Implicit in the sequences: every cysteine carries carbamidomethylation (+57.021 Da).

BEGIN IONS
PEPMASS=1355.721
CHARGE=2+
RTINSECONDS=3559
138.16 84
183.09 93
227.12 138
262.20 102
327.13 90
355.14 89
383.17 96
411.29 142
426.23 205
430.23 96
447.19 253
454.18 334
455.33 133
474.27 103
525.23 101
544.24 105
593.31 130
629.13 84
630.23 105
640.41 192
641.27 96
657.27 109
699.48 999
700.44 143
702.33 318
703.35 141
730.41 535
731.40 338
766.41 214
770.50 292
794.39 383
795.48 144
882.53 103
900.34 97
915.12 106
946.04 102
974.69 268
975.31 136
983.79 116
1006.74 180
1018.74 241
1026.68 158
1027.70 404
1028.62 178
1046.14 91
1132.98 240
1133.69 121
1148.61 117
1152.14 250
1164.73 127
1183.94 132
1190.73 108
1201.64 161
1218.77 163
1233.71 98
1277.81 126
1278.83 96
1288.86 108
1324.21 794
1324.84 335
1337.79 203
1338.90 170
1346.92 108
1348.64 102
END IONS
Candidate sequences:
1. AM[+15.9949]NNPIHPTGGITILHGSLAPEGAVVK (0.90)
Modified residues: oxidation on M2; Elemental formula: C119H196N34O36S; Theoretical neutral mass: 2709.4272 Da; Matched intensity: 38%; Bonds covered: 9 of 26; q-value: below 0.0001; From protein: Dihydroxy-acid dehydratase (ilvD, I7FCR6); Residues: 383-409; Species: Mycolicibacterium smegmatis; Observed mass: 2709.427 Da; Residues whose order the peaks leave open: A1-N4, P8-I14, G17-L19, P21-K27
Labelled peaks: y7 (699.48), y8 (770.50), y11 (1027.70), y12 (1164.73), y13 (1277.81), y23 2+ (1132.98), b4 (447.19), b5 (544.24), b6 (657.27), b7 (794.39), b20 2+ (1006.74), b4-NH3 (430.23), b6-NH3 (640.41), b12-H2O (1201.64), a7 (766.41), p-H2O 2+ (1346.92), b6-NH3 isotope (641.27), y7 isotope (700.44), b7 isotope (795.48), y11 isotope (1028.62), y13 isotope (1278.83)

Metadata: Material from Mycolicibacterium smegmatis was analysed. Sample conditions: material: whole cells; medium: Middlebrook 7H9; time: mid-exponential phase (OD600 0.8); genotype: wild type. The proteins underwent trypsin digestion. The measurements were made on Orbitrap Fusion. Fragment m/z values are accurate only to about 0.5.